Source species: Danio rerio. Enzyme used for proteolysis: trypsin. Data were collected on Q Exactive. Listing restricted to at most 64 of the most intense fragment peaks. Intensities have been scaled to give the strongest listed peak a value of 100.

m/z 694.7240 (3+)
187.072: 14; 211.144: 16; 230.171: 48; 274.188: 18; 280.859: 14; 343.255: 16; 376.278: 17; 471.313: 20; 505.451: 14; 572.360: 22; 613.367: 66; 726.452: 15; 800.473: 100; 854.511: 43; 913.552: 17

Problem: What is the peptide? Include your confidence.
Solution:
#1 (+229.16)-IQTLDLGEEGAIPLEVR, 0.99

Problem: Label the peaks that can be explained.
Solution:
ion	m/z
y_2	274.188
y_5	613.367
y_6	726.452
y_8	854.511
b_1	343.255
b_2	471.313
b_3	572.360
b_5	800.473
b_6	913.552
int(GE)	187.072
int(IP)	211.144
tag ion	230.171

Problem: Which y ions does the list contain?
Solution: y2, y5, y6 and y8.

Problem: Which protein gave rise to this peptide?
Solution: Methanethiol oxidase (selenbp1, Q6PHD9), residues 239 to 255.

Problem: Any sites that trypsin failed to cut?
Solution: There are none.

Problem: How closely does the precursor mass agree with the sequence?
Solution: Calculated m/z 694.7263 implies an error of -3.3 ppm.